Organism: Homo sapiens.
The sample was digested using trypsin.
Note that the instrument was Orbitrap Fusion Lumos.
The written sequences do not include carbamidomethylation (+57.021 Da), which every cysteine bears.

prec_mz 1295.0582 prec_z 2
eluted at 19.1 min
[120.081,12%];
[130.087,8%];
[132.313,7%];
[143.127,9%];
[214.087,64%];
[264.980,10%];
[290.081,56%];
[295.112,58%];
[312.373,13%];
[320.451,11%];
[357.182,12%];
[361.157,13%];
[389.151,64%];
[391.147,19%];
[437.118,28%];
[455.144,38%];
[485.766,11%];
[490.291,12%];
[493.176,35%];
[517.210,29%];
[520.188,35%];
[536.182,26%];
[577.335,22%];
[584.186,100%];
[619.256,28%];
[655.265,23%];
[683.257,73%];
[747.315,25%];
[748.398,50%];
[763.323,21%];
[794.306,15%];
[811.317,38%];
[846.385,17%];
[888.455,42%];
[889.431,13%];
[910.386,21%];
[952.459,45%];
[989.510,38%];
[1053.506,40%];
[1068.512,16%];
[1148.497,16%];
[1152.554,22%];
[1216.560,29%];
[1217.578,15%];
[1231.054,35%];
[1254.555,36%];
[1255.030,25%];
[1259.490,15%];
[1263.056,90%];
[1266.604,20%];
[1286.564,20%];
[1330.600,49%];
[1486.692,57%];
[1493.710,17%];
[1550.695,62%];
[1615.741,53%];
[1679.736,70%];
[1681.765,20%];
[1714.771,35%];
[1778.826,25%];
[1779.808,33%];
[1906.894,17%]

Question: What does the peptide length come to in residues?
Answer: Residues: 22.

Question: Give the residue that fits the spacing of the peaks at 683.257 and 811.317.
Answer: That is a gap of 128.060, so it matches glutamine (Q) (residue mass 128.059).

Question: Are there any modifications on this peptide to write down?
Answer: Yes. Present: oxidation on M2 and oxidation on M15.

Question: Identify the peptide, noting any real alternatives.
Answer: FM[+15.9949]CEVQVEGYNYTGM[+15.9949]GNSTNKK 0.99

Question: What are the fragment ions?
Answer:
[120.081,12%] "F immonium";
[130.087,8%] "y1-17";
[132.313,7%] "?";
[143.127,9%] "?";
[214.087,64%] "?";
[264.980,10%] "?";
[290.081,56%] "internal CE";
[295.112,58%] "b2";
[312.373,13%] "?";
[320.451,11%] "?";
[357.182,12%] "?";
[361.157,13%] "?";
[389.151,64%] "internal CEV";
[391.147,19%] "b3-64";
[437.118,28%] "internal M[+15.9949]CE";
[455.144,38%] "b3";
[485.766,11%] "?";
[490.291,12%] "y4";
[493.176,35%] "?";
[517.210,29%] "internal CEVQ";
[520.188,35%] "b4-64";
[536.182,26%] "?";
[577.335,22%] "y5";
[584.186,100%] "b4";
[619.256,28%] "b5-64";
[655.265,23%] "a5";
[683.257,73%] "b5";
[747.315,25%] "b6-64";
[748.398,50%] "y7";
[763.323,21%] "?";
[794.306,15%] "?";
[811.317,38%] "b6";
[846.385,17%] "b7-64";
[888.455,42%] "y9-64";
[889.431,13%] "?";
[910.386,21%] "b7";
[952.459,45%] "y9";
[989.510,38%] "y10-64";
[1053.506,40%] "y10";
[1068.512,16%] "?";
[1148.497,16%] "?";
[1152.554,22%] "?";
[1216.560,29%] "y11";
[1217.578,15%] "?";
[1231.054,35%] "?";
[1254.555,36%] "?";
[1255.030,25%] "?";
[1259.490,15%] "?";
[1263.056,90%] "p-64^2";
[1266.604,20%] "?";
[1286.564,20%] "p-17^2";
[1330.600,49%] "y12";
[1486.692,57%] "y14-64";
[1493.710,17%] "?";
[1550.695,62%] "y14";
[1615.741,53%] "y15-64";
[1679.736,70%] "y15";
[1681.765,20%] "?";
[1714.771,35%] "?";
[1778.826,25%] "y16";
[1779.808,33%] "?";
[1906.894,17%] "y17"